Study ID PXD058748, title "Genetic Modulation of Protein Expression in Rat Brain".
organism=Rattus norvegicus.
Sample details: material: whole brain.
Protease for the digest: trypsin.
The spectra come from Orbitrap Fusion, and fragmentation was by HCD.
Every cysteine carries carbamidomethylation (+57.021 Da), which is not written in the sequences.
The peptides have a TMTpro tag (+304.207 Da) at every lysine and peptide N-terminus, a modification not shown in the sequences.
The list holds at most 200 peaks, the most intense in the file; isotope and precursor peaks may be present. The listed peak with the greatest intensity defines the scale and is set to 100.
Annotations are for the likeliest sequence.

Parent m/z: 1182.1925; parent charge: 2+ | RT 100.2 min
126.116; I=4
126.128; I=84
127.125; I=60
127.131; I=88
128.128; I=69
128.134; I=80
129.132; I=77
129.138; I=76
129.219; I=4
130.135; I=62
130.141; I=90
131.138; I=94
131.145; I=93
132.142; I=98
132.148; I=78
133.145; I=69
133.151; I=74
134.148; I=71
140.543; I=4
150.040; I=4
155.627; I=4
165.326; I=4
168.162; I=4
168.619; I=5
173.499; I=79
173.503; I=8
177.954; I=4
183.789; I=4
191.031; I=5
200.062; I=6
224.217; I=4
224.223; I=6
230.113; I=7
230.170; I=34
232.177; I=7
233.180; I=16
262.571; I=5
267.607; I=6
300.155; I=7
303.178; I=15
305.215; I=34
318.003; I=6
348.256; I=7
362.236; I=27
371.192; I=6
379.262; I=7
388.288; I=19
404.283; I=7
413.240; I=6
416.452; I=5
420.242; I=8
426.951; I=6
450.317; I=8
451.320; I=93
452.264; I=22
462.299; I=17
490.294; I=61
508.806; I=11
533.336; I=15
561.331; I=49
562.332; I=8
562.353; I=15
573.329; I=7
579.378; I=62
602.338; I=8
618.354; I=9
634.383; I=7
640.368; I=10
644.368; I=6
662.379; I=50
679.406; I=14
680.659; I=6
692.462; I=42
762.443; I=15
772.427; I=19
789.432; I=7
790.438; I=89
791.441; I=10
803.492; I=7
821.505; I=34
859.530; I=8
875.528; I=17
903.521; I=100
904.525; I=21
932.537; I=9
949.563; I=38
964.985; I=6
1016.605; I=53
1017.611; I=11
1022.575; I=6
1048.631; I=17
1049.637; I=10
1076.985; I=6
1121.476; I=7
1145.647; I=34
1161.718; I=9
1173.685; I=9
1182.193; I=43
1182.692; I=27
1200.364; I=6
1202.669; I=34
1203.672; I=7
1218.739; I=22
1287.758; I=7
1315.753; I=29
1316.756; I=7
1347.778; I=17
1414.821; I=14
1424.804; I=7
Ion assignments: b6 903.521; tag reporter 132.142; tag reporter 131.138; tag reporter 131.145; y1 451.320; tag reporter 130.141; b5 790.438; tag reporter 127.131; tag reporter 126.128; tag reporter 128.134; tag reporter 132.148; tag reporter 129.132; tag reporter 129.138; tag reporter 133.151; tag reporter 134.148; tag reporter 128.128; tag reporter 133.145; tag reporter 130.135; y2 579.378; b2 490.294; tag reporter 127.125; b7 1016.605; b4 662.379; b3 561.331; prec++ 1182.193; y3 692.462; y5 949.563; y4 821.505; b9 1202.669; b8 1145.647; intact tag 305.215; b10 1315.753; b1 362.236; prec++ isotope 1182.692; y8 1218.739; b6 isotope 904.525; b5-H2O 772.427; a2 462.299; y6 1048.631; y9 1347.778; a6 875.528; a5 762.443; y2-NH3 562.353; a3 533.336; b11 1414.821; b7 isotope 1017.611; b5 isotope 791.441; y6 isotope 1049.637; y7 1161.718; prec-NH3++ 1173.685; y5-NH3 932.537; b3 isotope 562.332; b9 isotope 1203.672; b10 isotope 1316.756; int LEG 300.155; a4 634.383; a10 1287.758; int TQ 230.113; y4-H2O 803.492; int QEL 371.192; b4-H2O 644.368; int LLEG 413.240; tag reporter 126.116
Top candidate: GQATQLLEGLVQELQK (confidence 0.99)
Formula: C92[13C]14H181N23[15N]4O32; Precursor error: -0.5 ppm; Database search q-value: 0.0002; Species: Rattus norvegicus; Order taken from the database: none